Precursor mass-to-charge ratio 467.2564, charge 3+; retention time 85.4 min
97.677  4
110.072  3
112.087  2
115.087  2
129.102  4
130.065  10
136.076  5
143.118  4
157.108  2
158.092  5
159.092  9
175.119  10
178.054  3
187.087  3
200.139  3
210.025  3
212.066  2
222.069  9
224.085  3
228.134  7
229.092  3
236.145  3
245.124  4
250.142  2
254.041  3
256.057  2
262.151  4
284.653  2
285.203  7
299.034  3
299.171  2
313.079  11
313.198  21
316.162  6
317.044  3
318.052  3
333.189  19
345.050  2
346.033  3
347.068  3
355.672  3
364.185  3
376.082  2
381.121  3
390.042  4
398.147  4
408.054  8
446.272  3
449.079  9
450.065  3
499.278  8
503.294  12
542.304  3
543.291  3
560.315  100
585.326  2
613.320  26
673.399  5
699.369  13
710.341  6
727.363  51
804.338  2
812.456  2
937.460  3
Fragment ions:
mz,ion
175.12,y1
262.15,y2
333.19,y3
446.27,y4
503.29,y5
560.32,y6
673.40,y7
313.20,b3
499.28,b4
250.14,b4(2+)
613.32,b5
727.36,b6
364.19,b6(2+)
157.11,y1-H2O
158.09,y1-NH3
245.12,y2-NH3
316.16,y3-NH3
542.30,y6-H2O
543.29,y6-NH3
710.34,b6-NH3
355.67,b6-NH3(2+)
937.46,b9-NH3
285.20,a3
585.33,a5
699.37,a6
200.14,int. NI-CO
228.13,int. NI
229.09,int. NN
299.17,int. GGIA
112.09,imm(R-NH3)
159.09,imm(W)
Rank 1: RGVWNNIGGIASR, firm
Mods: none; Cleavages seen: 10 of 12; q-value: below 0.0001; Protein match: Dead/DEAH box helicase-like protein (LtaPh_0908600, A0A640KF27); Residues: 733-745; Residues whose order the peaks leave open: R1-V3

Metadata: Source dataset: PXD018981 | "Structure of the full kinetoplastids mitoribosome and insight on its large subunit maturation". Organisms in this study: Leishmania tarentolae and Trypanosoma cruzi cruzi. Enzyme: trypsin. Precursors were fragmented using HCD; instrument: Q Exactive.